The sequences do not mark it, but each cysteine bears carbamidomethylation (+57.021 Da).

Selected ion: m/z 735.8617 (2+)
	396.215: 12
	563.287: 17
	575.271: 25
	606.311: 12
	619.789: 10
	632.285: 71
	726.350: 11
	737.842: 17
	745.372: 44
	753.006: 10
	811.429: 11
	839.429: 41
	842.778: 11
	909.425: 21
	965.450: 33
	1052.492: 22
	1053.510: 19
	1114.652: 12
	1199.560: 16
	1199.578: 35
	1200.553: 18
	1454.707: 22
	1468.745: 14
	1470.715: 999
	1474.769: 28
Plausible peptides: {"K(+72.02)AFSGYLGPDESK": "90%"}
PTMs: lactylation on K1; Chemical formula: C66H99N15O23; Error: +3.4 ppm; Bond coverage: 7 of 12; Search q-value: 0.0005; Protein: S-formylglutathione hydrolase (Esd, Q9R0P3); Residues: 186-198; Species: Mus musculus; Neutral mass: 1469.709 Da; Order not fixed by the main ion series: K1-A2, P9-K13
Labelled peaks: 563.287: b5; 575.271: y5; 632.285: y6; 726.350: b6; 745.372: y7; 839.429: b7; 965.450: y9; 1052.492: y10; 1199.560: y11; 1470.715: precursor

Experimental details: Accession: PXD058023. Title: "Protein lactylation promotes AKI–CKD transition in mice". Sample species: Mus musculus. Cleaved with trypsin. MS used: timsTOF Pro. Multiply charged fragments may be listed at their singly charged m/z, since the data were charge-deconvoluted.